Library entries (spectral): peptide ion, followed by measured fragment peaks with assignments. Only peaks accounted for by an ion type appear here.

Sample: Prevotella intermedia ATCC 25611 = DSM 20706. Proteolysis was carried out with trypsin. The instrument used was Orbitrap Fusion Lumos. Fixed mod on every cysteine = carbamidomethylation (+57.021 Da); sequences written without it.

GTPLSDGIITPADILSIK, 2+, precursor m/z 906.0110
<peaks>
147.112 = 16 y1
183.149 = 80 internal PL-28
201.123 = 14 internal LS
211.144 = 57 internal PL
238.118 = 34 b3-18
256.129 = 15 b3
284.124 = 36 internal PAD
298.176 = 34 internal PLS
347.229 = 39 y3
369.213 = 24 b4
373.172 = 13 internal LSDG
385.171 = 14 internal TPAD
397.208 = 37 internal PADI
413.203 = 66 internal PLSD
460.313 = 32 y4
470.224 = 29 internal PLSDG
510.292 = 22 internal PADIL
573.397 = 29 y5
583.308 = 27 internal PLSDGI
597.323 = 15 internal PADILS
688.424 = 13 y6
723.367 = 21 b8-18
826.977 = 14 y16^2
856.513 = 100 y8
957.559 = 75 y9
1070.645 = 88 y10
1240.749 = 34 y12
1355.777 = 23 y13
1442.809 = 40 y14
</peaks>
Confidence: 99%